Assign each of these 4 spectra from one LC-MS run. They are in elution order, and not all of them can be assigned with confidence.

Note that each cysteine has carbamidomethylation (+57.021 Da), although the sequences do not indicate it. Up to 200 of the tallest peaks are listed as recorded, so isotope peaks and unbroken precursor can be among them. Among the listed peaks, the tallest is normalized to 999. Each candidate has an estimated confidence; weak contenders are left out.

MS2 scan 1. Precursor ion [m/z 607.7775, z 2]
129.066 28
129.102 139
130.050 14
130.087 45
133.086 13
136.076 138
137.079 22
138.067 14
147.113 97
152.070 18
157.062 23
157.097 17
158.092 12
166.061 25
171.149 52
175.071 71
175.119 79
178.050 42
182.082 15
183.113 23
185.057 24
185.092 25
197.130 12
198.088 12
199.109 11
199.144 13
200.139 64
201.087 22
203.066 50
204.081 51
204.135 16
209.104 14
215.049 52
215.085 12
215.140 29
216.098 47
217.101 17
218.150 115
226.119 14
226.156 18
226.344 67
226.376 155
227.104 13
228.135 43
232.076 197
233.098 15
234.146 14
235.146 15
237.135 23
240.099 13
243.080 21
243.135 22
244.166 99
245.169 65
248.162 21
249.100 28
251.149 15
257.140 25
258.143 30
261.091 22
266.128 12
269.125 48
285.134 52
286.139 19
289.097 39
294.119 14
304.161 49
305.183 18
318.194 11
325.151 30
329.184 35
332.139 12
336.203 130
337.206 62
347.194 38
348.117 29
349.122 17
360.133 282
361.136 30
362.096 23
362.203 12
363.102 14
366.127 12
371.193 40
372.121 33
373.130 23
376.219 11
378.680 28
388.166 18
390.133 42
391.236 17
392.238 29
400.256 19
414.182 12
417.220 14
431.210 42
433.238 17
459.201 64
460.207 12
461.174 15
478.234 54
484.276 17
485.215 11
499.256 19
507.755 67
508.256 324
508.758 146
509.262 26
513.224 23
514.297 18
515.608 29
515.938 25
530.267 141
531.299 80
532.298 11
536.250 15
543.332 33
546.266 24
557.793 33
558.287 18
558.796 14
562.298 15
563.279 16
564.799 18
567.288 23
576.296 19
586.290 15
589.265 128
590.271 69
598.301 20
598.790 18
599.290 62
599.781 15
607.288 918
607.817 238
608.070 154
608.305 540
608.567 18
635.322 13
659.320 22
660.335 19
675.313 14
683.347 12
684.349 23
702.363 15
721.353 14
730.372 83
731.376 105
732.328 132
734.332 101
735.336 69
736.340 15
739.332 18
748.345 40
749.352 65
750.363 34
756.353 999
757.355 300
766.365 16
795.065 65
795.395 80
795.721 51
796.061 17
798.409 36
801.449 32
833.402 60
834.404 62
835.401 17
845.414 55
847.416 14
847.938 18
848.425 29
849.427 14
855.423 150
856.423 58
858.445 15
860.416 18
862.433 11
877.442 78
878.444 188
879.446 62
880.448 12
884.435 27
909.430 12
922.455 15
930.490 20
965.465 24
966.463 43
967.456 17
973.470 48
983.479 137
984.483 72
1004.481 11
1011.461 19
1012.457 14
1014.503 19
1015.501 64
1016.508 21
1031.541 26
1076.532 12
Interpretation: ACQVPEPEER
Probability: 99%
Peaks accounted for:
- y1-NH3, 158.09
- y1, 175.12
- a2, 204.08
- b2, 232.08
- y2, 304.16
- a3, 332.14
- b3, 360.13
- b3 isotope, 361.14
- y6++, 378.68
- int(CQV), 388.17
- a4, 431.21
- b4, 459.20
- b4 isotope, 460.21
- int(CQVP), 485.22
- y6-NH3, 739.33
- y6, 756.35
- y6 isotope, 757.36
- y7, 855.42
- y7 isotope, 856.42
- y8-H2O, 965.47
- y8-NH3, 966.46
- y8, 983.48
- y8 isotope, 984.48
Probably co-isolated: VVHFAEPGAGTK, 2+, precursor 606.82. Ions: y1 147.11, b2 199.14, y2 248.16, y3 305.18, b3 336.20, y4 376.22, y5 433.24, b6 683.35, y8 730.37, y9 877.44, y10 1014.50

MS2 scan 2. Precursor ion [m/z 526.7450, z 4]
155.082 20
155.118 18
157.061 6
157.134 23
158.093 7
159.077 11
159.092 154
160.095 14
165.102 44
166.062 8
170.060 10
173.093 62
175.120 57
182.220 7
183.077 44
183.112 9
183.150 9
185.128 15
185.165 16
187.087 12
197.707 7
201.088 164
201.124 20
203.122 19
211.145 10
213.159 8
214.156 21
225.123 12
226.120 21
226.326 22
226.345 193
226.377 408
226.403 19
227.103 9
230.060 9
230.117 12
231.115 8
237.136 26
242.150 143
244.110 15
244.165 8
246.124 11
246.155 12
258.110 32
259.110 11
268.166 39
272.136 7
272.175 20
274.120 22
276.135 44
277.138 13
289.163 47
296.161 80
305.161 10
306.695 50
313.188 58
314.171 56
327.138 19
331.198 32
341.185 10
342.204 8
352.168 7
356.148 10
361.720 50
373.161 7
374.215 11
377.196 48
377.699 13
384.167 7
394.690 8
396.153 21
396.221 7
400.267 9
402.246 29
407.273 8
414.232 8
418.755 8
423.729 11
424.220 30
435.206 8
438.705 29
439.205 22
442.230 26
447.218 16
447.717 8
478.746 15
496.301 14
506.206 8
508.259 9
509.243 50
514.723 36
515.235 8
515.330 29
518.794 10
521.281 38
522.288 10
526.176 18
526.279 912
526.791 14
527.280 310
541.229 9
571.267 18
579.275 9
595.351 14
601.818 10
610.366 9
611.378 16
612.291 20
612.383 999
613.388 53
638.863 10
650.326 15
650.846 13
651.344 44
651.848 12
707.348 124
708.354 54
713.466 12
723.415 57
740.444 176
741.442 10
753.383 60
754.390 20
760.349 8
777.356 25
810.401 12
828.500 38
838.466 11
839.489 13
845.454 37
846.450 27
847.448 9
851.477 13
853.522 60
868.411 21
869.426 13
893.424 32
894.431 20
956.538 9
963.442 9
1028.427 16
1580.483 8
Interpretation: VHPEEQGWICDPCHLAR
Probability: 90%
Peaks accounted for:
- y1-NH3, 158.09
- Imm-W, 159.09
- Imm-W isotope, 160.10
- y1, 175.12
- b2, 237.14
- y2, 246.16
- y6++, 377.20
- y6++ isotope, 377.70
- y4, 496.30
- y8-NH3++, 506.21
- y8++, 514.72
- y9++, 571.27
- y6, 753.38
- y6 isotope, 754.39
- b7, 777.36
- y7, 868.41
- b8, 963.44
Probably co-isolated: ASWGEFQAR, 2+, precursor 526.25. Ions: b2 159.08, y3 374.22, y4 521.28, y5 650.33, y6 707.35, y7 893.42

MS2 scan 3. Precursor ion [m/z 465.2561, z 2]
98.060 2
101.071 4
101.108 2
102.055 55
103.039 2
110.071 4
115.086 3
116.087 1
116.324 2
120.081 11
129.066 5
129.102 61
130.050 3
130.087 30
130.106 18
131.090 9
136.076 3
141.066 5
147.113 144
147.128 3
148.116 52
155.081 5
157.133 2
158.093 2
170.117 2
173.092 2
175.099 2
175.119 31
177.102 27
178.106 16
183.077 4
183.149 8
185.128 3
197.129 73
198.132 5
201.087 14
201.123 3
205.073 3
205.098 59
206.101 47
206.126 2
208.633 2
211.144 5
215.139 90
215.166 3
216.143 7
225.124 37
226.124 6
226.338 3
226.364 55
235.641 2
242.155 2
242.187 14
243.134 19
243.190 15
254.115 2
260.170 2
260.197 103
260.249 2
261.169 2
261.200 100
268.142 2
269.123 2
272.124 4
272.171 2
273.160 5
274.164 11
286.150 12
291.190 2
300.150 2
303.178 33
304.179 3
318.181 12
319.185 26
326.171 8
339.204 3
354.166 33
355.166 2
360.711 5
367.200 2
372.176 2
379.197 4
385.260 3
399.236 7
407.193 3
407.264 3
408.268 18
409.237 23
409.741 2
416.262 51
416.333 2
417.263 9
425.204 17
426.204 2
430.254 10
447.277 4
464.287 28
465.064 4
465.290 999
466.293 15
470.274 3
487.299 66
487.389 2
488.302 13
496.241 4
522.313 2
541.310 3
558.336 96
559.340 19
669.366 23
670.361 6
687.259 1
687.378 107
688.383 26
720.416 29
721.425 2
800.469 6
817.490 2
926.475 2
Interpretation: EIEALQAR
Probability: 65%
Lower-ranked matches: EIEALAQR (30%)
Two adjacent residues could be the other way round.
Peaks accounted for for the leading candidate:
- Imm-Q, 101.07
- a1, 102.06
- y1-NH3, 158.09
- y1, 175.12
- a2, 215.14
- a2 isotope, 216.14
- b2-H2O, 225.12
- y4-NH3++, 235.64
- b2, 243.13
- b3-H2O, 354.17
- b3-H2O isotope, 355.17
- b3, 372.18
- b4-H2O, 425.20
- b4-H2O isotope, 426.20
- y4-NH3, 470.27
- y4, 487.30
- y4 isotope, 488.30
- y5-NH3, 541.31
- y5, 558.34
- y5 isotope, 559.34
- y6-H2O, 669.37
- y6, 687.38
- y6 isotope, 688.38
- y7, 800.47

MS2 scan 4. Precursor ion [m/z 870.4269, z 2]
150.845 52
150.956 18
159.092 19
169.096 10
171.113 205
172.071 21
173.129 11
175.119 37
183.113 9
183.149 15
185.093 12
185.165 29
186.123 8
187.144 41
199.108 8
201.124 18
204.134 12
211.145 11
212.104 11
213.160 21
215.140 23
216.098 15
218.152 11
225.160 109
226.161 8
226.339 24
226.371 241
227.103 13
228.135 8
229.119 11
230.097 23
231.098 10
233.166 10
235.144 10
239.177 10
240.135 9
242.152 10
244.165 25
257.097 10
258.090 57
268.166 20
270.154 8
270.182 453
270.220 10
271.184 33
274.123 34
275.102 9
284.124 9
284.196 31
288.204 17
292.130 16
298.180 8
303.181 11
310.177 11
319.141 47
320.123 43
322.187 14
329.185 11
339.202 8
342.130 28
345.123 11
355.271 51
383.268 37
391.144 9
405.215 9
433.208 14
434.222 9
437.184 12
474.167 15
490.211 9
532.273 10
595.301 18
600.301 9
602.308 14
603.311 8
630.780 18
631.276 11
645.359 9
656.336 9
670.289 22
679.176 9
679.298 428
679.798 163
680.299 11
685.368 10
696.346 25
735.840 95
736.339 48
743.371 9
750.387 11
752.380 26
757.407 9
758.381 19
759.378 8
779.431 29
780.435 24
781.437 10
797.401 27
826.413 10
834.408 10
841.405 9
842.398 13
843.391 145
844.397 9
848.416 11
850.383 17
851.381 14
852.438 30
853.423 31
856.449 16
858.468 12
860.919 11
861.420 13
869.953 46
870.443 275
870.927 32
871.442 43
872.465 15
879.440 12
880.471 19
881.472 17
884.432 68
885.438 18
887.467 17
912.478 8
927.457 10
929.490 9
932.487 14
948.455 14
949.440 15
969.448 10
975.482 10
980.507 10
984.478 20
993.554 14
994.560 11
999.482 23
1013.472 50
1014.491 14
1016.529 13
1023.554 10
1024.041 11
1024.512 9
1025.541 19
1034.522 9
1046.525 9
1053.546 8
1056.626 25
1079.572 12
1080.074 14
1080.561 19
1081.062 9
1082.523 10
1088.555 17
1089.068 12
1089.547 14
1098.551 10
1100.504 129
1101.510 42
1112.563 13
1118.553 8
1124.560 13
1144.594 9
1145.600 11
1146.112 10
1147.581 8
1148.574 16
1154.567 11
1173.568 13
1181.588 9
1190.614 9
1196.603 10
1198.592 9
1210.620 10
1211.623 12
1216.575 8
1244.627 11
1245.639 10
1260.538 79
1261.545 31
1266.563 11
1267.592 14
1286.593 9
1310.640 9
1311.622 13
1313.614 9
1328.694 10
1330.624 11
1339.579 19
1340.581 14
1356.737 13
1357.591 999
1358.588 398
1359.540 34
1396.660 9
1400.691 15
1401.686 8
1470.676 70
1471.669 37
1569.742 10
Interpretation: VAVLPCSESTTCLFR
Probability: 99%
Peaks accounted for:
- b2, 171.11
- y1, 175.12
- int(LP-CO), 183.15
- int(VL-CO), 185.17
- int(LP), 211.15
- int(VL), 213.16
- int(PC-CO), 230.10
- int(PC), 258.09
- b3, 270.18
- b3 isotope, 271.18
- int(CL), 274.12
- int(AVL), 284.20
- y2, 322.19
- int(PCS), 345.12
- a4, 355.27
- b4, 383.27
- int(PCSE), 474.17
- y4, 595.30
- y11-H2O++, 670.29
- y11++, 679.30
- y11++ isotope, 679.80
- y11++ 2nd isotope, 680.30
- y5, 696.35
- y12++, 735.84
- y12++ isotope, 736.34
- y6, 797.40
- precursor-H2O++, 861.42
- y7, 884.43
- y7 isotope, 885.44
- y8, 1013.47
- y9, 1100.50
- y9 isotope, 1101.51
- y10, 1260.54
- y10 isotope, 1261.55
- y11-H2O, 1339.58
- y11-H2O isotope, 1340.58
- y11, 1357.59
- y11 isotope, 1358.59
- y12, 1470.68
- y12 isotope, 1471.67
- y13, 1569.74

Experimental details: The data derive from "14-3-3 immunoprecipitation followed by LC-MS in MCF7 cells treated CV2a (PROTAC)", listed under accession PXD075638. Sample from Homo sapiens. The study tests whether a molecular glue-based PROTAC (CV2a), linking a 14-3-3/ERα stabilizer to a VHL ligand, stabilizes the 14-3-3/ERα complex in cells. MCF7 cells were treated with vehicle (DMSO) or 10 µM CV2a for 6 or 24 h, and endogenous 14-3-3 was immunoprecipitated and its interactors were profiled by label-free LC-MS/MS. Conditions of this sample: strain: MCF7; material: cells; extract: pan-14-3-3 immunoprecipitation. The protease here was trypsin. Measured on Orbitrap Exploris 480 (HCD).